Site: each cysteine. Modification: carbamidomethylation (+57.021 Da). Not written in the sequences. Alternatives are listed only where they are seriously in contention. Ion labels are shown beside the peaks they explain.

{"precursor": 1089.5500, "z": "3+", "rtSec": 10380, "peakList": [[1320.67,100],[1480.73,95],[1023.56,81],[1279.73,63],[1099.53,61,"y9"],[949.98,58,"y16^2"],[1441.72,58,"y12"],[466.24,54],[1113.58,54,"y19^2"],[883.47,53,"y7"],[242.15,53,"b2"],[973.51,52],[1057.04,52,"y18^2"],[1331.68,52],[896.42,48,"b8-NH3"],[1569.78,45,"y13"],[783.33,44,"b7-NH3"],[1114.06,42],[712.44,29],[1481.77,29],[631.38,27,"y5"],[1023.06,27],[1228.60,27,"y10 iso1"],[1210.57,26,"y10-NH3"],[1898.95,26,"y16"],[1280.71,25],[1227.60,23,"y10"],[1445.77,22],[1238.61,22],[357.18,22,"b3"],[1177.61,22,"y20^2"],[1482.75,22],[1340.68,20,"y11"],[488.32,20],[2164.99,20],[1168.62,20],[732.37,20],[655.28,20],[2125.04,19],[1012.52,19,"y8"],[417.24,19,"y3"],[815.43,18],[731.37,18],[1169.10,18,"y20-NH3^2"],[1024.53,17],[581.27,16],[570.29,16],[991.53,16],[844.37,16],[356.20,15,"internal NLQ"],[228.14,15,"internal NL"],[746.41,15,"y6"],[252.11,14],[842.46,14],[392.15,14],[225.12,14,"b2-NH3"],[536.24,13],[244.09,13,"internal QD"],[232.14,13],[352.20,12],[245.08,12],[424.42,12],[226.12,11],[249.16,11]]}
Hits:
- LQDSQNNLQIN[Deamidated]VSELQTLQSEHDTLLER | fairly confident
- LQDSQNNLQINVSELQTLQSEHDTLLER selected as M+1 | doubtful
PTMs: deamidation on N11 | Chemical formula: C136H224N40O53 | Calculated mass: 3265.6062 Da | Explained intensity: 44% | Organism: Homo sapiens | Measured neutral mass: 3265.628 Da

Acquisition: The sample under study is from Homo sapiens. The sample: material: colon mucosa biopsy (sigmoid); clinical group: ulcerative colitis (non-inflamed tissue); method: nanoLC C18, Q Exactive Plus, positive DDA, label-free. Protease: trypsin. Peptides were fragmented with HCD.